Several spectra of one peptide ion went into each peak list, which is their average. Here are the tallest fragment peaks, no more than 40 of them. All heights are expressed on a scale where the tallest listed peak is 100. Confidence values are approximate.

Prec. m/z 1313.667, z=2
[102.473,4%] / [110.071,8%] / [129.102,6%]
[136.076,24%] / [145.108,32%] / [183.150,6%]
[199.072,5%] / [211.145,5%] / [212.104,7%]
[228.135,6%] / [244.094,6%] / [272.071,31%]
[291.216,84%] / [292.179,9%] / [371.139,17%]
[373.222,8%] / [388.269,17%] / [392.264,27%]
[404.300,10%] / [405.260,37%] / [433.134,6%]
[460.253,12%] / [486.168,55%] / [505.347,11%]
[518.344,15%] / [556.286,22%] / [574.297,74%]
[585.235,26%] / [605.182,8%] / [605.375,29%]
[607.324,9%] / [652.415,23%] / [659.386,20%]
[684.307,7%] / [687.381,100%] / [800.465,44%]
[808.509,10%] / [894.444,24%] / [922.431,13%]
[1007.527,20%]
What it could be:
#1 (itraq4)-VESNLLFENSNDILC(cam)ESLNK(itraq4), 99%
Chemical formula: C107[13C]6H184N28[15N]2O39S
Identified fragments: 145.11 -> intact tag, 228.14 -> int NL, 244.09 -> int EN, 291.22 -> y1, 373.22 -> b2, 405.26 -> y2, 460.25 -> b3, 518.34 -> y3, 556.29 -> b4-18, 574.30 -> b4, 605.38 -> y4, 659.39 -> a5, 687.38 -> b5, 800.47 -> b6, 894.44 -> y6, 1007.53 -> y7

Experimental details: Sampled organism(s): Plasmodium falciparum. Precursors were fragmented using HCD.